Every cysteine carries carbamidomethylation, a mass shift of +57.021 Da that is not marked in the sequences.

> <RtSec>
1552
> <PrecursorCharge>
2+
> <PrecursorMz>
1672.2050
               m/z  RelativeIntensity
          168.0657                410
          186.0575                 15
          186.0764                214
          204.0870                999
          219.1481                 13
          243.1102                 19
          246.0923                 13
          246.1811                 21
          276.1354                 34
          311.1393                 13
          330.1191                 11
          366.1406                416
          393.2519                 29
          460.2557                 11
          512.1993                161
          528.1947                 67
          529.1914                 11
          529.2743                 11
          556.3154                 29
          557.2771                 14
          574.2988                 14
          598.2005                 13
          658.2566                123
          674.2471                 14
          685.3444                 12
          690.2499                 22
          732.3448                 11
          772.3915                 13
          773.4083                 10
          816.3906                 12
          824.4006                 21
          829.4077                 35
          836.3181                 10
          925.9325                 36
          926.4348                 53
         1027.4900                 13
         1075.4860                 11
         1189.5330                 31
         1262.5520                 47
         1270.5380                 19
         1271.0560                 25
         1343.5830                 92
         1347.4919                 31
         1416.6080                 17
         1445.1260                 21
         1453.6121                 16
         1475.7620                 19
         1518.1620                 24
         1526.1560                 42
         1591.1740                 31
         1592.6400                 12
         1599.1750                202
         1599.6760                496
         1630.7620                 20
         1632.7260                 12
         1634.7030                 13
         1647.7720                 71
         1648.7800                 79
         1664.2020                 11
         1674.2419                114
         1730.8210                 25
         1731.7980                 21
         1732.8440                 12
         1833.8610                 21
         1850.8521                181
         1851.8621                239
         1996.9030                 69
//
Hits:
1. LAFQNMNGSEYFVK carrying about 1696 Da of N-glycan of unsettled composition (prob. 0.90)
Neutral mass: 3342.395 Da
Labelled peaks: HexNAc at 204.0870, HexHexNAc at 366.1406, HexNAc-2H2O at 168.0657, Y1 13C at 1851.8621, HexNAc-H2O at 186.0764, Y1 at 1850.8521, HexHexNAcFuc at 512.1993, Y0 13C at 1648.7800, Y0 at 1647.7720, Y1+Fuc at 1996.9030, Hex2HexNAc at 528.1947, y8-NH3 at 926.4348, Y1^2+ at 925.9325, y7 at 829.4077, int(FQ) at 276.1354, Y4^2+ at 1189.5330, y3 at 393.2519, y4 at 556.3154, y2 at 246.1811, Y0^2+ at 824.4006, Y5^2+ at 1270.5380, int(QN) at 243.1102, b5-NH3 at 557.2771, b5 at 574.2988, int(YF) at 311.1393, y6 at 772.3915, Y2^2+ at 1027.4900, int(NM) at 246.0923, y5 at 685.3444, b4 at 460.2557, y12^2+ at 732.3448

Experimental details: The analysed material came from Homo sapiens. Experimental condition: extract: anti-MSLN affinity-purified shed MSLN, trypsin digest; fraction: fraction 5. The enzyme used for digestion was trypsin. MS used: Orbitrap Fusion.